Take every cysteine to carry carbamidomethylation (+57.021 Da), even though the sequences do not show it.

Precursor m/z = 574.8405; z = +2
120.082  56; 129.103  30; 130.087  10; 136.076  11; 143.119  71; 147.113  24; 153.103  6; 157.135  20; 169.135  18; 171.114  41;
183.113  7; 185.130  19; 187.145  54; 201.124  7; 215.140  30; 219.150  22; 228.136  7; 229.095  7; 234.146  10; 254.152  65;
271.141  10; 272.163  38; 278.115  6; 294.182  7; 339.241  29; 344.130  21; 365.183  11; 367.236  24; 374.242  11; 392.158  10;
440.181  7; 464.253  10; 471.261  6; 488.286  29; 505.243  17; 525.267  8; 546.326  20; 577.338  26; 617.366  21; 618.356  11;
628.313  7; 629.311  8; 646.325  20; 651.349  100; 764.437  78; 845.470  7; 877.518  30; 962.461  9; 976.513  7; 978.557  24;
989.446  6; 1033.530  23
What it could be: {"GLTLLYNNLK": 0.99}
Mods: none
Molecular formula: C53H89N13O15
Calculated mass: 1147.6601 Da
Explained intensity: 65%
Bonds covered: 8 of 9
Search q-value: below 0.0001
Precursor neutral mass: 1147.666 Da
Identified fragments: 147.113 y1; 374.242 y3; 488.286 y4; 651.349 y5; 764.437 y6; 877.518 y7; 978.557 y8; 546.326 y9^2; 171.114 b2; 272.163 b3; 129.103 y1-18; 130.087 y1-17; 471.261 y4-17; 153.103 b2-18; 254.152 b3-18; 367.236 b4-18; 143.119 a2; 187.145 LT-28 internal; 215.140 LT internal; 228.136 NL internal; 229.095 NN internal; 278.115 YN internal; 392.158 YNN internal; 505.243 LYNN internal; 136.076 imm(Y)

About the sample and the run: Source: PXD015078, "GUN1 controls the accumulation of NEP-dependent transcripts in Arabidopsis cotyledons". The biological material was derived from Arabidopsis thaliana. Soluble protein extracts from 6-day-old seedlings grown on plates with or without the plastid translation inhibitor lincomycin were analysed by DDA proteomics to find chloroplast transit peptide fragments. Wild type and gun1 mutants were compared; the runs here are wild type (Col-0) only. Experimental condition: strain: Col-0; genotype: wild type; material: seedlings (cotyledons); treatment: lincomycin; time: 6 days after sowing; extract: soluble protein fraction. Enzyme: trypsin. MS/MS acquired on Q Exactive.